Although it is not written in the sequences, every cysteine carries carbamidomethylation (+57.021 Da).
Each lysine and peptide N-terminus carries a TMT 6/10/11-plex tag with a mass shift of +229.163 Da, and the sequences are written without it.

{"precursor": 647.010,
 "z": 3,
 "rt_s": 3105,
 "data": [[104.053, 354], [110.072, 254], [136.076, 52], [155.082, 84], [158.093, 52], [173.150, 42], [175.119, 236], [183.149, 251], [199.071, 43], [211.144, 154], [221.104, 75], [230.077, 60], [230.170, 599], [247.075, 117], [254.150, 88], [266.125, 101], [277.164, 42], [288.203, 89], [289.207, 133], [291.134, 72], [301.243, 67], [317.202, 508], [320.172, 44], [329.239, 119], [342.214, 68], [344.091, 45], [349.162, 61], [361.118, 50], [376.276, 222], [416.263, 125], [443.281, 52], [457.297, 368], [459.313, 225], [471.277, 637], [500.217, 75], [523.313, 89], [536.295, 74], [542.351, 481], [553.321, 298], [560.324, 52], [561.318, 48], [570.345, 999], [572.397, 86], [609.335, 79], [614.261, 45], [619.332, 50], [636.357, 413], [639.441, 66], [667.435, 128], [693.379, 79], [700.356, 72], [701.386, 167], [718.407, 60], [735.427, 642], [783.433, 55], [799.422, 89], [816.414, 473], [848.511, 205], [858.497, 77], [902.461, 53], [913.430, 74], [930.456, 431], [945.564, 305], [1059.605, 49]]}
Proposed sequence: SPGVMDNPLVM[Oxidation]HQLR (high)
Modifications: oxidation on M11; Chemical formula: C80[13C]4H140N23[15N]O24S2; Calculated monoisotopic mass: 1938.0018 Da; Explained intensity: 79%; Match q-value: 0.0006; From protein: Myosin-7 (Myh7, Q91Z83); Neutral mass: 1938.008 Da
Interpreted peaks: 570.345 -> b4 | 735.427 -> y6-CH4SO | 471.277 -> b3 | 230.170 -> intact tag | 317.202 -> b1 | 542.351 -> a4 | 816.414 -> b6 | 930.456 -> b7 | 636.357 -> y5-CH4SO | 104.053 -> imm M | 945.564 -> y8-CH4SO | 553.321 -> y4 | 110.072 -> imm H | 183.149 -> internal PL-CO | 175.119 -> y1 | 848.511 -> y7-CH4SO | 701.386 -> b5 | 211.144 -> internal PL | 289.207 -> a1 | 416.263 -> y3 | 247.075 -> internal MD | 266.125 -> internal HQ | 799.422 -> y6 | 288.203 -> y2 | 254.150 -> internal PGV | 155.082 -> internal PG | 500.217 -> internal PGVMD | 913.430 -> b7-NH3 | 536.295 -> y4-NH3 | 700.356 -> y5 | 230.077 -> internal DN | 902.461 -> a7 | 158.093 -> y1-NH3 | 443.281 -> a3 | 361.118 -> internal MDN | 1059.605 -> y9-CH4SO | 614.261 -> internal PGVMDN | 277.164 -> y4²⁺

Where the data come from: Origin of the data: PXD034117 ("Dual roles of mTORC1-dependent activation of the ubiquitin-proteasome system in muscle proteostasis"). This sample is of Mus musculus origin. Recorded for this sample: material: skeletal muscle. Digest: trypsin. The instrument in this experiment was Q Exactive HF.